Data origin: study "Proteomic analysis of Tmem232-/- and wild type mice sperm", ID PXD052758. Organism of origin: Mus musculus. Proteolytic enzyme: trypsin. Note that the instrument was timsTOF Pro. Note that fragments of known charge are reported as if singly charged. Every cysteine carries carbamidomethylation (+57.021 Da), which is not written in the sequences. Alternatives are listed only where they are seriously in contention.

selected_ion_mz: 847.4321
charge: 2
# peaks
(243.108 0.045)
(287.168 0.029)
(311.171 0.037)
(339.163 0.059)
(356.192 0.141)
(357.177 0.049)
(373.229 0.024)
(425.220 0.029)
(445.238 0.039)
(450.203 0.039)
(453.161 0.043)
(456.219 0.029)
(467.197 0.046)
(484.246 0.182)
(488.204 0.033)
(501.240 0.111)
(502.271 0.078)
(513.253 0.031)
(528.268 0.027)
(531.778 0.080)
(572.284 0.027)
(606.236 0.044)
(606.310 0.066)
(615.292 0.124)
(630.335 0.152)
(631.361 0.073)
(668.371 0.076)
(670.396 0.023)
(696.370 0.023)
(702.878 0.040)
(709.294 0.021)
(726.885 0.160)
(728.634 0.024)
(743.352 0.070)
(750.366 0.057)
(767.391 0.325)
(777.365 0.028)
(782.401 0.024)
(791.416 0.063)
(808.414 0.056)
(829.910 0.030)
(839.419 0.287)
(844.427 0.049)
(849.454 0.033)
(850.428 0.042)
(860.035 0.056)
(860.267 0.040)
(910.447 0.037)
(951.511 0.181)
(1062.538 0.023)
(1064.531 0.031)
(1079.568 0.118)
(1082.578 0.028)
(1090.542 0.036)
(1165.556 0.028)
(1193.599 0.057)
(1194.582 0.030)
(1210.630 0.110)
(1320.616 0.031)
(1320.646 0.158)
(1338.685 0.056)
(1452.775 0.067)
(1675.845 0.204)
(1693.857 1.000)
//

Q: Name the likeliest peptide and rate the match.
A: NQLQMQIAHQQQAR (confidence 99%)

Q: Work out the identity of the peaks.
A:
mz,ion
502.27,y4
630.34,y5
767.39,y6
951.51,y8
1079.57,y9
1338.69,y11
243.11,b2
356.19,b3
484.25,b4
615.29,b5
743.35,b6
1064.53,b9
1320.65,b11
750.37,y6-17
1062.54,y9-17
531.78,y9-17^2+
1193.60,y10-17
339.16,b3-17
839.42,b7-17
910.45,b8-17
1693.86,prec
456.22,internal QQQA

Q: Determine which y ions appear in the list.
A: y4, y5, y6, y8, y9 and y11.